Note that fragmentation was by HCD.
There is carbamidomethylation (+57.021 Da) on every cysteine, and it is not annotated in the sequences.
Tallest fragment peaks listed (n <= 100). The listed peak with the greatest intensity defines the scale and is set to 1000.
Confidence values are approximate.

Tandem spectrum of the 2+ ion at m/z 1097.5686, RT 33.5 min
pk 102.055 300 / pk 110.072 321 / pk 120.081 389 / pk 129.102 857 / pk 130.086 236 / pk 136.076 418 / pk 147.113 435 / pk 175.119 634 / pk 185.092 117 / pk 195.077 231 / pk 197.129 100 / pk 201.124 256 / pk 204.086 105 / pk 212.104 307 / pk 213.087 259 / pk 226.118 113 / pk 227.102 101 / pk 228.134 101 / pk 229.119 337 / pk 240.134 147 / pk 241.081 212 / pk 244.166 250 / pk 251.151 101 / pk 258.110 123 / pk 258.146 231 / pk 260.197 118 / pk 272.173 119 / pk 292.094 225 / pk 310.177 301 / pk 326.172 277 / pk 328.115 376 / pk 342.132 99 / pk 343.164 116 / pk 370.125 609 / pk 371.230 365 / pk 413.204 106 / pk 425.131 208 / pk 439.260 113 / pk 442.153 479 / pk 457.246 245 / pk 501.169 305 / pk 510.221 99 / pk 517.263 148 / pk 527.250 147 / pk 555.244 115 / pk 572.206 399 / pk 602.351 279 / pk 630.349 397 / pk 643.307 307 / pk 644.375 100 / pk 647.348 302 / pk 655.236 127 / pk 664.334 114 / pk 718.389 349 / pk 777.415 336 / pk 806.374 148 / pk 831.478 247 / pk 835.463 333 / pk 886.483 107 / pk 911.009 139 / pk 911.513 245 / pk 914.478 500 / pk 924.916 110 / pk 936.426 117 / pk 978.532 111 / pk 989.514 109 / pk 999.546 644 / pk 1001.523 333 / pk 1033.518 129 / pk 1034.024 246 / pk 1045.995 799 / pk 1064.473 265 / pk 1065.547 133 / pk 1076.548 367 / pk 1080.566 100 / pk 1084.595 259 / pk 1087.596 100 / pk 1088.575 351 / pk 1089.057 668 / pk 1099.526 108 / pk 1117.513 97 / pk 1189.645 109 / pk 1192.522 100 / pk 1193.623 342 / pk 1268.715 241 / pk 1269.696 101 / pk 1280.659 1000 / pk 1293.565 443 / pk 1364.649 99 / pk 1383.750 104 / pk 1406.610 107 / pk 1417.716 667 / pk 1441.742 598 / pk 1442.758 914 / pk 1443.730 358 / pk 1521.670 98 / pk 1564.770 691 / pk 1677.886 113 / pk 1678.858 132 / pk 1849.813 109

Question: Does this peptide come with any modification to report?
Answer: Nope.

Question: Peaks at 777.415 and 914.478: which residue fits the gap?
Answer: The gap is 137.063, which matches histidine (H), residue mass 137.059.

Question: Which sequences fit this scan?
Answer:
#1 KATSEIFHSQSFLATGSNLR, probability 0.99

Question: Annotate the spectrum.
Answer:
102.055 imm. E
110.072 imm. H
120.081 imm. F
175.119 y1
517.263 b5
602.351 a6
630.349 b6
647.348 y6
718.389 y7
777.415 b7
831.478 y8
886.483 a8
914.478 b8
978.532 y9
1001.523 b9
1033.518 y19²⁺
1034.024 y19²⁺+i
1088.575 precursor-H2O²⁺
1089.057 precursor-NH3²⁺
1193.623 y11
1280.659 y12
1417.716 y13
1564.770 y14
1677.886 y15